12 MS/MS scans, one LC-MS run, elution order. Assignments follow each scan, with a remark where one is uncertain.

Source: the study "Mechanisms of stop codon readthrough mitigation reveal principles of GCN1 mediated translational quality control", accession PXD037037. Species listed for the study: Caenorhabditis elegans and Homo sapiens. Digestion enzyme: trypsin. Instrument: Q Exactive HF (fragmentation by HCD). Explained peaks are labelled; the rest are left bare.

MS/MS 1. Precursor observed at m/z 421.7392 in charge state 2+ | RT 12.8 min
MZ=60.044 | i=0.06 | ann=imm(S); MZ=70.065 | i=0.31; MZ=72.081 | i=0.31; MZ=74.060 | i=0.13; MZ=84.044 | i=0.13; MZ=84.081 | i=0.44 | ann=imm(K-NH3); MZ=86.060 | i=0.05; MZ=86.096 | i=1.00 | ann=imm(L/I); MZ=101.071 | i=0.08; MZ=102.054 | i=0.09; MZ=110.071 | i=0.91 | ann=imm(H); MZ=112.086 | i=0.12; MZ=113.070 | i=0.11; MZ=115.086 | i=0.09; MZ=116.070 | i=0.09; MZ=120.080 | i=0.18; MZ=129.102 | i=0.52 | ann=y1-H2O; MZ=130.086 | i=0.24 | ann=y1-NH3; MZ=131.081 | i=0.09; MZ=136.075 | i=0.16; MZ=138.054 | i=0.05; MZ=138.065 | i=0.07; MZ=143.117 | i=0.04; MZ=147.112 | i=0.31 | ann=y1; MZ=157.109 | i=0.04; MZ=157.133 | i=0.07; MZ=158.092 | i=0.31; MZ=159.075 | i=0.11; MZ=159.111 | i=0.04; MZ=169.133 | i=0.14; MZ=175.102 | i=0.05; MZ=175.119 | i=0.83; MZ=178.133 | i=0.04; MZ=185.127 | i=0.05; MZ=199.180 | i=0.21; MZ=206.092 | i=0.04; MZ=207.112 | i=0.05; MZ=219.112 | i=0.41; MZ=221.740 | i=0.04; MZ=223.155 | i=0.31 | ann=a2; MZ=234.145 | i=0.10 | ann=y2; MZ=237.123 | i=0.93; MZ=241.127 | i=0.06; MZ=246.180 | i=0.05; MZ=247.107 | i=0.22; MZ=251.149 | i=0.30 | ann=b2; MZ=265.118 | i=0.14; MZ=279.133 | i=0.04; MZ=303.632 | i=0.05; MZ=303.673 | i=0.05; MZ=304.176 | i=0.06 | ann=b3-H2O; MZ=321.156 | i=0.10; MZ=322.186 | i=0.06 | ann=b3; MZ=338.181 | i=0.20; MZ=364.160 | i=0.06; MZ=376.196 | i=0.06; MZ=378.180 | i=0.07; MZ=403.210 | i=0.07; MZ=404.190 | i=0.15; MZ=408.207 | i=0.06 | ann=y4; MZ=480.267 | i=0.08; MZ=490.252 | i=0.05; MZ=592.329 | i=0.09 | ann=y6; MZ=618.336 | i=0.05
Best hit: HLALSSSK (almost certain, 99%)

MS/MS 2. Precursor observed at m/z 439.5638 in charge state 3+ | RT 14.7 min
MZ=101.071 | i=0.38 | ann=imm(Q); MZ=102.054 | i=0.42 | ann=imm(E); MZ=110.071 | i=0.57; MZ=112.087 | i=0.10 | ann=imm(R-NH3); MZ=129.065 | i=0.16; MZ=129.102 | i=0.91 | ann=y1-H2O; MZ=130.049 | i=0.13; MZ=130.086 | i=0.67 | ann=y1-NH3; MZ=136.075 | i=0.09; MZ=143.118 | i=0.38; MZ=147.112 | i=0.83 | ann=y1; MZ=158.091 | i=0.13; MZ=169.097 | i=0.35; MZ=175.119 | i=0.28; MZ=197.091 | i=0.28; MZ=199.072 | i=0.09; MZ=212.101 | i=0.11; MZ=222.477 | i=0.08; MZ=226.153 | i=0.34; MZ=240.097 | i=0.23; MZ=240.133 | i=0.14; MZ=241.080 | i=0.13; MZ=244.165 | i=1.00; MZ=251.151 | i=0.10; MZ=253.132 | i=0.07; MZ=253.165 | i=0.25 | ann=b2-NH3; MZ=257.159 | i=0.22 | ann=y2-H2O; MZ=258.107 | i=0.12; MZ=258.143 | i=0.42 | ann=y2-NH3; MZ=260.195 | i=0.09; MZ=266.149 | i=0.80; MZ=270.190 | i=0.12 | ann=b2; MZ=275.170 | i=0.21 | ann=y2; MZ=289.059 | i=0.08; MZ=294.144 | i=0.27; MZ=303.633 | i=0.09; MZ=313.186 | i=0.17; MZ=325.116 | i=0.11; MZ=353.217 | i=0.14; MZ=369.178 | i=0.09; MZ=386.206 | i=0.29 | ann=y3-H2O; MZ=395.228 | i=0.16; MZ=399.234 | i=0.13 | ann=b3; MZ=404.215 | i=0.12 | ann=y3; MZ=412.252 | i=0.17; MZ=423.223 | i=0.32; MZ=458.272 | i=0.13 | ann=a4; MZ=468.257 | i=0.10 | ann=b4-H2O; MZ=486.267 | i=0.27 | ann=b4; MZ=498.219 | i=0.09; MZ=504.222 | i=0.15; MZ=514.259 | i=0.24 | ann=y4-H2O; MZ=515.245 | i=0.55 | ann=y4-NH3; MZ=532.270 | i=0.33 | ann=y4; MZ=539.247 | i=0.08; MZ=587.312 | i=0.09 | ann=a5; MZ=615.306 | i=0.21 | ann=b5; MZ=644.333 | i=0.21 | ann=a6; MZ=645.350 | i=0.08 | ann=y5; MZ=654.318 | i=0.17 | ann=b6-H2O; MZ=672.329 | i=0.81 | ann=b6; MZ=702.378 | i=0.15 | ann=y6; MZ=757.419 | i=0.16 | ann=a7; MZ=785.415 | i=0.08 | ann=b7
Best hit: LRESEGLQEQK (almost certain, 99%)

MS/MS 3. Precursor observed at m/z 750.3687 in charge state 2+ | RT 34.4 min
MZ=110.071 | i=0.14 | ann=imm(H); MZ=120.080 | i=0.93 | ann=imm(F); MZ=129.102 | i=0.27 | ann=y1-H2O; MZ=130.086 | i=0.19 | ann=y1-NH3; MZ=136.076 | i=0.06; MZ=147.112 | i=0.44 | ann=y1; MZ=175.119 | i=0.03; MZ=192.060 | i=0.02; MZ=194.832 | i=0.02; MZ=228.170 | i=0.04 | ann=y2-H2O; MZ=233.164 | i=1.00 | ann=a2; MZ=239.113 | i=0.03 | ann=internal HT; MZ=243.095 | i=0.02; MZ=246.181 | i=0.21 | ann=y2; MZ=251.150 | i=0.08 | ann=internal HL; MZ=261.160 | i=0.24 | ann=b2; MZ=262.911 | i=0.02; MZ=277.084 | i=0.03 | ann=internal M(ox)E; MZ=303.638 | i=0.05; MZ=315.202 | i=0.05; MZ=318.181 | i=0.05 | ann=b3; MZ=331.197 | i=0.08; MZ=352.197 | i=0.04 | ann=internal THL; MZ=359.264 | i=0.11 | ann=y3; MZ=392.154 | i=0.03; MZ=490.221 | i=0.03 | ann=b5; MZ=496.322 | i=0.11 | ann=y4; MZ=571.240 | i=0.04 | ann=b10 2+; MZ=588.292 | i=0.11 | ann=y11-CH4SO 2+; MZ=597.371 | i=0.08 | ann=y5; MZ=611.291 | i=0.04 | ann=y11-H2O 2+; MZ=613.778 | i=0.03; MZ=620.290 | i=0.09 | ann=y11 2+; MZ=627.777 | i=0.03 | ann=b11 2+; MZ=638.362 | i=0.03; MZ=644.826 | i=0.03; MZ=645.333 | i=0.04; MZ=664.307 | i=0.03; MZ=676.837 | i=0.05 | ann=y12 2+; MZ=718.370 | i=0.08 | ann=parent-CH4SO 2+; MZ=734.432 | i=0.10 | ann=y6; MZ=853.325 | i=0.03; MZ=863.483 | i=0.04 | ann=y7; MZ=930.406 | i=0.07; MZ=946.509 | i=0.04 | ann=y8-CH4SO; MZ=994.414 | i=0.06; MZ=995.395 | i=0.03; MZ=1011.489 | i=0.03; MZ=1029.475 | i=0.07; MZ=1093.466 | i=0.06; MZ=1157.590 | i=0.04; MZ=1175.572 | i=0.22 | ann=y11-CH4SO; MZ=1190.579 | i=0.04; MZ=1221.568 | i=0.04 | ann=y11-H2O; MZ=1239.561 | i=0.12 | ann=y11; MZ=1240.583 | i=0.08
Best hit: FLGGDM(ox)EHTHLVK (almost certain, 99%)

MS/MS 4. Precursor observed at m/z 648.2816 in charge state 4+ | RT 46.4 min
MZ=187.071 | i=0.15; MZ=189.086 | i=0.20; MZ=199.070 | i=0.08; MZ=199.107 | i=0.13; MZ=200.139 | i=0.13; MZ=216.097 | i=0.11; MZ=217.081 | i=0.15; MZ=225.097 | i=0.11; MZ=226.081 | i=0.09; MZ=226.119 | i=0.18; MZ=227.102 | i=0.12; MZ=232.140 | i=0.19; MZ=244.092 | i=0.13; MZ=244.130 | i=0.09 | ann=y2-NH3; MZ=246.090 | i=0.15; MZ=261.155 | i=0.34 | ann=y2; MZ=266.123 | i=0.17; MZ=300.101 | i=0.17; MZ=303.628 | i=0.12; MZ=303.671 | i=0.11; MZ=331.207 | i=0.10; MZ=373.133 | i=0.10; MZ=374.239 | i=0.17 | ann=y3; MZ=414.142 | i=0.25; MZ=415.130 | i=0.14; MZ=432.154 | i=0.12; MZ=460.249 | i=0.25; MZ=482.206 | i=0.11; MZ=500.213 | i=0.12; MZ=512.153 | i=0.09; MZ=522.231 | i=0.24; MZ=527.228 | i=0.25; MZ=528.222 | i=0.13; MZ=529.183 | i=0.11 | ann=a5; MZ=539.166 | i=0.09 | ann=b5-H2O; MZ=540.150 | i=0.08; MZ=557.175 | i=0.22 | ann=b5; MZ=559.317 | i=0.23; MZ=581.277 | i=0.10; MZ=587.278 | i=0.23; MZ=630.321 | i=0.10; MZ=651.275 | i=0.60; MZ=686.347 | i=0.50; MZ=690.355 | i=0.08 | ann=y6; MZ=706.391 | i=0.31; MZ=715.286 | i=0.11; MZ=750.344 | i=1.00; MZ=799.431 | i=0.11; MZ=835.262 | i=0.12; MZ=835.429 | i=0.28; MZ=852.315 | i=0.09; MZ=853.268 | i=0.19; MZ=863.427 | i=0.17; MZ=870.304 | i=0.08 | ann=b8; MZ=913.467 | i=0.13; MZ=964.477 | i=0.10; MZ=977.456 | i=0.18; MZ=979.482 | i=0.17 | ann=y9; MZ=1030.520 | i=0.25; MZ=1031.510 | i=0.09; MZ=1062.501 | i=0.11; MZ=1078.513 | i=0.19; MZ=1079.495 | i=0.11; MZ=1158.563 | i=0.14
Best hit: C(cam)GDSHPESPVGFGHM(ox)STTGC(cam)VLNK (highly likely, 90%)
Probably co-isolated: EGMNIVEAM(ox)ER, charge 2, m/z 647.79; its peaks: b2 = 187.071 | b4 = 432.154 | y4 = 522.231 | y5 = 651.275 | y6 = 750.344 | y7 = 863.427

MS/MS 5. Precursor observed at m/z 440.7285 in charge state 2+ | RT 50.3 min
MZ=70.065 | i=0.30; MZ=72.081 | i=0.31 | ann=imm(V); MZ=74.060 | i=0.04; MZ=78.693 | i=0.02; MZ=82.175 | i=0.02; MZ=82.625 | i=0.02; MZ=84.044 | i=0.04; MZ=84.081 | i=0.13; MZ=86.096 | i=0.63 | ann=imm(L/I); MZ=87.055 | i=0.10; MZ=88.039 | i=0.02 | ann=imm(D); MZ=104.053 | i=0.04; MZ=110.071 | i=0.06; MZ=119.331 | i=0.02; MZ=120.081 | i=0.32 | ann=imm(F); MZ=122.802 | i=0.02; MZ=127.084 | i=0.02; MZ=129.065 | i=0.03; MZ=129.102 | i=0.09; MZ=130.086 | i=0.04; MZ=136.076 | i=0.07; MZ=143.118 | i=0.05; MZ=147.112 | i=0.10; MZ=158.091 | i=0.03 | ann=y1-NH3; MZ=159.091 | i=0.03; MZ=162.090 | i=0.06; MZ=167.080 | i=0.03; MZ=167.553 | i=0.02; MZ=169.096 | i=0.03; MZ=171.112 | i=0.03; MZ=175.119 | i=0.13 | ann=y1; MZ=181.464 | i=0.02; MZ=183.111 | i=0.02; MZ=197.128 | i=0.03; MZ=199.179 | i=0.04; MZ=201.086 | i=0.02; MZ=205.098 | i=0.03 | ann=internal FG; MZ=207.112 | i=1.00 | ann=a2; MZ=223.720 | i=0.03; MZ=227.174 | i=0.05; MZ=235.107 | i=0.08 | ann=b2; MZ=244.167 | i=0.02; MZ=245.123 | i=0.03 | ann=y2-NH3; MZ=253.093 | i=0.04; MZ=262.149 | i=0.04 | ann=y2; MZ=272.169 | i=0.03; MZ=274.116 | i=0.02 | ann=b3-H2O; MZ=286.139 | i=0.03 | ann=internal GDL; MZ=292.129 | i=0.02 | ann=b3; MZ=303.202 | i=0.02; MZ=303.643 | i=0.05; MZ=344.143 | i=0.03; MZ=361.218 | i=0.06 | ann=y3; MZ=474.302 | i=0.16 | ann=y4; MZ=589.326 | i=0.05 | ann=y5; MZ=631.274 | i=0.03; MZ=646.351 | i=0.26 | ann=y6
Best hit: SFGDLVSR (almost certain, 99%)

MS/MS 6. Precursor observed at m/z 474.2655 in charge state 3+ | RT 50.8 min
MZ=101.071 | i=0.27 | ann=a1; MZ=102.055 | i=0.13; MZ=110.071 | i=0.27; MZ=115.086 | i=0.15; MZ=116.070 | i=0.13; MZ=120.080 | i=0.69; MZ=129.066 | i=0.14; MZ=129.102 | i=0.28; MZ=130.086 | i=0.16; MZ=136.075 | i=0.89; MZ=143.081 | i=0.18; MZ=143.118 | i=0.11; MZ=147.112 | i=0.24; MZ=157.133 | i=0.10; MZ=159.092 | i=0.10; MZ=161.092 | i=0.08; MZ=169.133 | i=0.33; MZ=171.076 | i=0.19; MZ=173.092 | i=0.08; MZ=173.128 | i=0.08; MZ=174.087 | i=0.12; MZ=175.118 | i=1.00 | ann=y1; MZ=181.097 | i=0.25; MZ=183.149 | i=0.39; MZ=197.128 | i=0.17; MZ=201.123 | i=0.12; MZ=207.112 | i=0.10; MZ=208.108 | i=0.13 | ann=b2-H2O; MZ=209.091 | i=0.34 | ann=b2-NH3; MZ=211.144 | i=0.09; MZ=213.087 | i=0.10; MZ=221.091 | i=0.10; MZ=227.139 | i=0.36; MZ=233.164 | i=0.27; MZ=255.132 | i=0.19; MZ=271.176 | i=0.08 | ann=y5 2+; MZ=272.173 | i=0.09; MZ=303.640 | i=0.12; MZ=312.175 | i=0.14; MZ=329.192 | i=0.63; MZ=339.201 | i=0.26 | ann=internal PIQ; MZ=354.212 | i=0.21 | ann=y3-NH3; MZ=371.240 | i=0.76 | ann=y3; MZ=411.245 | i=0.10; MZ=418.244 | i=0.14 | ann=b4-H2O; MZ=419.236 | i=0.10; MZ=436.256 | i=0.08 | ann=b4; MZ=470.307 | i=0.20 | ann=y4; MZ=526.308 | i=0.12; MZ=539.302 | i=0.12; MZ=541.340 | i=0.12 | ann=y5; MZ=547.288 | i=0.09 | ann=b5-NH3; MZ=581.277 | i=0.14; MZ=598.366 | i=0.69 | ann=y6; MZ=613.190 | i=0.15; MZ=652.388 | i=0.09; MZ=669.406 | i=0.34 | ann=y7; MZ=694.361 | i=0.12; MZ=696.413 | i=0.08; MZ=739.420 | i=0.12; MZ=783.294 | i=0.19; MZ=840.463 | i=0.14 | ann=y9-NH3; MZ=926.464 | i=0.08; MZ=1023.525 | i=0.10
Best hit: QPPIQSTAGAVPVR (almost certain, 99%)
Probably co-isolated: LFSTETSLQVHR, charge 3, m/z 473.25; its peaks: y2 = 312.175 | y3 = 411.245 | y4 = 539.302 | y5 = 652.388 | y6 = 739.420

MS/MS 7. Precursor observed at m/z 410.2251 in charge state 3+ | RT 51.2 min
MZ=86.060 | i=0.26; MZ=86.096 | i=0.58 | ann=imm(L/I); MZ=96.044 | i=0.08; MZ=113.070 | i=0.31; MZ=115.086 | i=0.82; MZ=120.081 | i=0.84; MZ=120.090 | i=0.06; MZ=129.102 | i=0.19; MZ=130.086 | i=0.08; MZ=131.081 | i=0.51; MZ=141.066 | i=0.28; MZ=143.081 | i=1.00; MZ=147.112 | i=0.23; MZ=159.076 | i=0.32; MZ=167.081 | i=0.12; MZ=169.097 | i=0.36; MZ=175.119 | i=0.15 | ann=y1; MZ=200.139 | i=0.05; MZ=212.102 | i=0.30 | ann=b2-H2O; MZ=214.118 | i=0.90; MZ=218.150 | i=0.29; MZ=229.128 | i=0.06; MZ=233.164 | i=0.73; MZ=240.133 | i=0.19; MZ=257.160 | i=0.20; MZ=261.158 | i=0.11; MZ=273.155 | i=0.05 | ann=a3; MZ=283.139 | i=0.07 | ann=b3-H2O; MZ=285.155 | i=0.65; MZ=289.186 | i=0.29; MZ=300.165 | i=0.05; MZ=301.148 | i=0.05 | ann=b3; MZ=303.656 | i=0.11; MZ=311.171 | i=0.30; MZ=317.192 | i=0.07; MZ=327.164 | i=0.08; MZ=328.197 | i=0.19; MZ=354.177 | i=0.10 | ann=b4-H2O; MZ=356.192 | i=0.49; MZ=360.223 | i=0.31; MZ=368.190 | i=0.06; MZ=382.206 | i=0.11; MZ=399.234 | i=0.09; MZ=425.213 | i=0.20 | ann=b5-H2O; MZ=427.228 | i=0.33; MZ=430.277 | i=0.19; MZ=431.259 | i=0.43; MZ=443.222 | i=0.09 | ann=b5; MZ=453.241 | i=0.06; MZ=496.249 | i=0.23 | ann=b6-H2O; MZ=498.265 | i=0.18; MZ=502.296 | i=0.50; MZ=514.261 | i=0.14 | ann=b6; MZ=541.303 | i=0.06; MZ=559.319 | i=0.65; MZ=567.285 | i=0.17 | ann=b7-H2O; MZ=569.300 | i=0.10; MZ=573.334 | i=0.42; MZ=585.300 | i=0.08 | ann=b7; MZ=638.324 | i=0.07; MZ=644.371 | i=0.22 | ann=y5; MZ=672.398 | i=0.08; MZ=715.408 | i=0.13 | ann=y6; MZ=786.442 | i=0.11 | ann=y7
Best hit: QTAAAAALVEQR (highly likely, 90%)

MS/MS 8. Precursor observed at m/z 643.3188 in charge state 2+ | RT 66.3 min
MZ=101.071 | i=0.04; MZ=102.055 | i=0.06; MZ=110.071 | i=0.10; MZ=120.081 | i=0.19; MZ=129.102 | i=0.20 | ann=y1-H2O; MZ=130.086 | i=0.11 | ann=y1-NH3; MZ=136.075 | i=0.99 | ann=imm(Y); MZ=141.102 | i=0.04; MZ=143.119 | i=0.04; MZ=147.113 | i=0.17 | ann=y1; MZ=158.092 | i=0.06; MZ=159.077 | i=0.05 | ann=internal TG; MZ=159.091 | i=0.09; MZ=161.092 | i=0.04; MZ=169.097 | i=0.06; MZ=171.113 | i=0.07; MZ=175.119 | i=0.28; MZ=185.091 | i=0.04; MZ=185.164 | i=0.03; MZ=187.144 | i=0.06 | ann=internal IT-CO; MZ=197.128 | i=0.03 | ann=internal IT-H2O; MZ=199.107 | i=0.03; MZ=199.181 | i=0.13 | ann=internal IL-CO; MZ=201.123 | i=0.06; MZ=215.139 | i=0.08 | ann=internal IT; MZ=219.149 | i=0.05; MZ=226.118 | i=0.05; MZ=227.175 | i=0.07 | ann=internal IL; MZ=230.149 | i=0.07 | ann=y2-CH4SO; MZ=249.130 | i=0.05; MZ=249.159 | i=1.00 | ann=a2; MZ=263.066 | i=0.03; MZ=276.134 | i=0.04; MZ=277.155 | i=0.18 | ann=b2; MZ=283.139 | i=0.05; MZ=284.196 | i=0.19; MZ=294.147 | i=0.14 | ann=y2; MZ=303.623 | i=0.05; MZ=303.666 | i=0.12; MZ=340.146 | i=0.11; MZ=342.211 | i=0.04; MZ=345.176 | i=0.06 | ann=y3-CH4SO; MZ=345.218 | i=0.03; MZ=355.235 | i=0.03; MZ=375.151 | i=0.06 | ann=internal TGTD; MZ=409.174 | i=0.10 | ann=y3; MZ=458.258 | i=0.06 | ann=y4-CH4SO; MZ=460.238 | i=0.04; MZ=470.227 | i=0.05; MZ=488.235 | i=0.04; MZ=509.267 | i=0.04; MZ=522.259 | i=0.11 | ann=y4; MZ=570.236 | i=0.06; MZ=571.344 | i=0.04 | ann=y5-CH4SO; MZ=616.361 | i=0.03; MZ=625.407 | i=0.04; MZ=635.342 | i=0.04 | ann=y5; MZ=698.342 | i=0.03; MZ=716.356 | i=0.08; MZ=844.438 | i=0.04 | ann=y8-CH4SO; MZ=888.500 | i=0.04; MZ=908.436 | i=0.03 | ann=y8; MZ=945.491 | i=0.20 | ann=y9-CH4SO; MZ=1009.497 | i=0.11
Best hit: YITGTDILDM(ox)K (almost certain, 99%)

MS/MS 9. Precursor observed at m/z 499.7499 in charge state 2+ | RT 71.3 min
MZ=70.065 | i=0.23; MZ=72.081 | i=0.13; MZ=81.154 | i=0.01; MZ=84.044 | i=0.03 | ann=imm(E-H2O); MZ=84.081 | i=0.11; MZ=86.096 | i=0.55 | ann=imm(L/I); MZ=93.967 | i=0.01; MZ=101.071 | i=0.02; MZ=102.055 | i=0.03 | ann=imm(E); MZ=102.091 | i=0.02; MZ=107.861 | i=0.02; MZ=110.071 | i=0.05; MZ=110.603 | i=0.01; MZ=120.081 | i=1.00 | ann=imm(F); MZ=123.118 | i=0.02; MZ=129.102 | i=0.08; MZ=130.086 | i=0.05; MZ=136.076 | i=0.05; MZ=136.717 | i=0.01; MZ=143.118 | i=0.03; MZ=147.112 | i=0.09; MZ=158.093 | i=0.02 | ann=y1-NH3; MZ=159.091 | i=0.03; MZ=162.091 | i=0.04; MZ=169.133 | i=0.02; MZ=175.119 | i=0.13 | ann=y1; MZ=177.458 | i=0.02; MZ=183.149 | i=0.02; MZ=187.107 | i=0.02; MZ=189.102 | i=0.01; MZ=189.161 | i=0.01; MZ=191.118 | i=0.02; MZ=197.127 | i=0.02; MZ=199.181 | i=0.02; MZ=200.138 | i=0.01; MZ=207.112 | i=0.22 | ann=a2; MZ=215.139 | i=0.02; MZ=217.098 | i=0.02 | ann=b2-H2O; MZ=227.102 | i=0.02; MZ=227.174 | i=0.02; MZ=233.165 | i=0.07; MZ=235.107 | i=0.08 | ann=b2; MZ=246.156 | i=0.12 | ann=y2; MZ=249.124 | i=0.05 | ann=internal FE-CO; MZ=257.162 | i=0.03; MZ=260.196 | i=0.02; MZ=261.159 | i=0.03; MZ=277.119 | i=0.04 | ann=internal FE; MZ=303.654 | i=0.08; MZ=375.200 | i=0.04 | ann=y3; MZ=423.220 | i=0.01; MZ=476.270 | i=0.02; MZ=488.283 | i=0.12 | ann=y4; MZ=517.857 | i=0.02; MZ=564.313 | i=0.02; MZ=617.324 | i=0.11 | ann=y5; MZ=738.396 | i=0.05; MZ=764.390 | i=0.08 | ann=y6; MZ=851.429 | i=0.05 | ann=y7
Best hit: FSFEIEAR (almost certain, 99%)

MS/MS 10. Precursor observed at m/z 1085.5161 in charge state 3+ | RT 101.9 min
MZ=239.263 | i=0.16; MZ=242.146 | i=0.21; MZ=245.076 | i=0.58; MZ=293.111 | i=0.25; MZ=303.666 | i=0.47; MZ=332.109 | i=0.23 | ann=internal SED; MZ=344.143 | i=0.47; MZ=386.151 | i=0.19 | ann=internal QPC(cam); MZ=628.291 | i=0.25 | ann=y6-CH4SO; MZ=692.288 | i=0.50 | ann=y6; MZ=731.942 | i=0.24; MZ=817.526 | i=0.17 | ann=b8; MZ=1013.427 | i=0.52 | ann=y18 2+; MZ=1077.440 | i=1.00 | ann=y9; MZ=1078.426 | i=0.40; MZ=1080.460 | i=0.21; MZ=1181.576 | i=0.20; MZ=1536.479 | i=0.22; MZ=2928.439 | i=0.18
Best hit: VLAGLLHLGNIQFAASEDEAQPC(cam)QPM(ox)DDAK (about even, 60%)

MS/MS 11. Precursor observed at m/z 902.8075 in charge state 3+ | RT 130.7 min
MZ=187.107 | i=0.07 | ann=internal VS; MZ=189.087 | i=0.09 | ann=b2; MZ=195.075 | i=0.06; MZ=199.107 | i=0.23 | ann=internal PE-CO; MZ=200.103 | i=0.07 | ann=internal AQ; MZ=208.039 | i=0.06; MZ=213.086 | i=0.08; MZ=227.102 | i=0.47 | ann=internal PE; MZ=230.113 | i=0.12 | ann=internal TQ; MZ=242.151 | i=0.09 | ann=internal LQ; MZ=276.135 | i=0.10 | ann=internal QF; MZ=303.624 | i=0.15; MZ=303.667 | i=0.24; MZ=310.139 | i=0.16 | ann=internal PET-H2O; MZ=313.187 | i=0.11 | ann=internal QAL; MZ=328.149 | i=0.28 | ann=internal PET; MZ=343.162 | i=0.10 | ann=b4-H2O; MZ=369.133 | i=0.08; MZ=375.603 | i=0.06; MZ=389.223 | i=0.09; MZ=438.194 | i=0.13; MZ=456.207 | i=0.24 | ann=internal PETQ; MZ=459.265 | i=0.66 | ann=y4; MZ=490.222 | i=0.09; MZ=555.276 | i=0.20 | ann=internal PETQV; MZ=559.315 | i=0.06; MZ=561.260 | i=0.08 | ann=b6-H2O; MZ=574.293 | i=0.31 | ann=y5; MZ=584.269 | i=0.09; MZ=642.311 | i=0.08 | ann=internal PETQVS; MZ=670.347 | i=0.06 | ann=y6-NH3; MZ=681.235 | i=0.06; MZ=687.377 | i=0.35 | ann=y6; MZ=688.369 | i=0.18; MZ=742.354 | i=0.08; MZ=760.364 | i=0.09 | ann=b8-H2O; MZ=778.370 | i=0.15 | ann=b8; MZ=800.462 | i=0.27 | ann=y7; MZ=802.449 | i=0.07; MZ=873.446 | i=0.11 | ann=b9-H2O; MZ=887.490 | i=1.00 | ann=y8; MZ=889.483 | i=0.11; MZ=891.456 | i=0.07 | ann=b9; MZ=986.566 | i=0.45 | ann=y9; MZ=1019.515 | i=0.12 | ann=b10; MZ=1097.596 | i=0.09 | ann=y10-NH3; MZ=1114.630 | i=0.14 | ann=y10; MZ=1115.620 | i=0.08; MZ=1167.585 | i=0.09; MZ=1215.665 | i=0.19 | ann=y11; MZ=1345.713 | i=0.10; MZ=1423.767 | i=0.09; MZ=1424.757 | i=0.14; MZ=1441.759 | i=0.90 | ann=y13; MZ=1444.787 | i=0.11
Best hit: STATFAQALQFVPETQVSLLDNGLR (almost certain, 99%)

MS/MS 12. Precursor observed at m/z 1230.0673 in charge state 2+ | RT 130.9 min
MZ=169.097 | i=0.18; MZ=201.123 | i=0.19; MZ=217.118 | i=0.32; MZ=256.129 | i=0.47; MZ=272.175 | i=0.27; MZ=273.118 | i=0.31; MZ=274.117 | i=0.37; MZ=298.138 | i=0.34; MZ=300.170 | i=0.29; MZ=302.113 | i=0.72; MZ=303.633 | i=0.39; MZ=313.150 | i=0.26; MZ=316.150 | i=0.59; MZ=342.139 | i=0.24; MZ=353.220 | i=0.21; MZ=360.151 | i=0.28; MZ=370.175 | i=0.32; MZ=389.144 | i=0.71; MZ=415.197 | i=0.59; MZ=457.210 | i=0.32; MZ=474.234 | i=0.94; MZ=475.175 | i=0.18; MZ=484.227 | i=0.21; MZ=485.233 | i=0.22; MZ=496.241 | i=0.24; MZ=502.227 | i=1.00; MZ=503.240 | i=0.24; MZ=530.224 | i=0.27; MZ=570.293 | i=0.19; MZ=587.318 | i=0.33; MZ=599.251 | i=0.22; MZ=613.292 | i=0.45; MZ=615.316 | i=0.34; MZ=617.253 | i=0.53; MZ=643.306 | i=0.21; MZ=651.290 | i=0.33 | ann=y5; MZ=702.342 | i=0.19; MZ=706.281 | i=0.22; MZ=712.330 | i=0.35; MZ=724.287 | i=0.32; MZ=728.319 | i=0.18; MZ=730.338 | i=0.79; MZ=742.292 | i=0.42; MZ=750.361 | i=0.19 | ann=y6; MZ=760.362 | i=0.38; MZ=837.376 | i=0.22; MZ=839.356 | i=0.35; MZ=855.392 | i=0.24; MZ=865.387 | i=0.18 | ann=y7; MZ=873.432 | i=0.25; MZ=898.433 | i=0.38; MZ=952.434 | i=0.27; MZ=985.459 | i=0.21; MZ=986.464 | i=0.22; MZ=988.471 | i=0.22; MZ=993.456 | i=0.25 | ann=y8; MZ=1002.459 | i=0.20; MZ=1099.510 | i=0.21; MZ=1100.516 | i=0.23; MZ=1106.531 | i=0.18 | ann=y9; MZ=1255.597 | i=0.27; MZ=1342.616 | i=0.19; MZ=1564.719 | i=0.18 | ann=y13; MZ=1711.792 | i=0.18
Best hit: GFVTM(ox)TLESLEEIQDVSC(cam)AWK (highly likely, 90%)